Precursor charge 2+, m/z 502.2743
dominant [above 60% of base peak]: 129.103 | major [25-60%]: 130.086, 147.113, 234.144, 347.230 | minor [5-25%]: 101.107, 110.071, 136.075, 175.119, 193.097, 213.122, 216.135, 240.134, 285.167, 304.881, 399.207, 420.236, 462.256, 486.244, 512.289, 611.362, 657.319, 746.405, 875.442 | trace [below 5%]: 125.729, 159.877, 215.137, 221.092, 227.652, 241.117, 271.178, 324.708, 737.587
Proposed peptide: KENGIDLSK
Est. probability: 99%
Molecular formula: C42H74N12O16 | Backbone bonds with an ion: 6 of 8 | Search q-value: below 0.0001 | Source protein: Chaperone protein DnaK (dnaK, P17820) | Residues: 216-224 | Taxon: Bacillus subtilis | Measured neutral mass: 1002.534 Da | Order not shown by the fragments: N3-I5
Peak annotations: y1 (147.11), y2 (234.14), y3 (347.23), y4 (462.26), y7 (746.41), y8 (875.44), b6 (657.32), y1-H2O (129.10), y1-NH3 (130.09), y2-H2O (216.14), b2-H2O (240.13), b2-NH3 (241.12), a1 (101.11)

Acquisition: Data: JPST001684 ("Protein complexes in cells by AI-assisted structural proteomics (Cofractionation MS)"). The origin of the sample is Bacillus subtilis subsp. subtilis str. 168. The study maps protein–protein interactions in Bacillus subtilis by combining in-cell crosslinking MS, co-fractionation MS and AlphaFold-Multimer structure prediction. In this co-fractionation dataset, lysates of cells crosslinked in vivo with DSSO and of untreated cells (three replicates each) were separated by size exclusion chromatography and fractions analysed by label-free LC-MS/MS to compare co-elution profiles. Experimental condition: strain: 168. The peptides come from proteins digested with trypsin. Measurements were performed with Q Exactive as the instrument.